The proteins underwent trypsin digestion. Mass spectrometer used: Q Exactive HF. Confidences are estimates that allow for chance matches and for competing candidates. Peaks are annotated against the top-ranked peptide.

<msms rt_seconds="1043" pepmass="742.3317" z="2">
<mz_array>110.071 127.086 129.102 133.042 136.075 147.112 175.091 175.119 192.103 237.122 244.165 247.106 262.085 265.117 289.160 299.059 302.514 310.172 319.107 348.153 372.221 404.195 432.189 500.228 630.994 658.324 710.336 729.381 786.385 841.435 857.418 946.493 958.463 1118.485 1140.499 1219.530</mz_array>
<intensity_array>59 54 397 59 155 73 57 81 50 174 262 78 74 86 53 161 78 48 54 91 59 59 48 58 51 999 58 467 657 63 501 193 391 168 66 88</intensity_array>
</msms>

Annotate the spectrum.
- Imm-C(cam), 133.042
- Imm-Y, 136.075
- y1, 175.119
- a2, 237.122
- b2-H2O, 247.106
- int(TC(+57.02)), 262.085
- b2, 265.117
- y2, 289.160
- b3-H2O, 348.153
- y6, 658.324
- y8, 786.385
- y9, 857.418
- y10, 958.463
- y11, 1118.485
- y12, 1219.530

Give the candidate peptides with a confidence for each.
YTTC(+57.02)TAGAPSGQNR
Posterior probability: 0.99

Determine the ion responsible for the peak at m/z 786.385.
Ion: y8. m/z: 786.385. Corresponds to the last 8 residues (GAPSGQNR), charge 1+.

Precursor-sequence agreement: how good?
Calc. m/z 742.3333, error -2.2 ppm.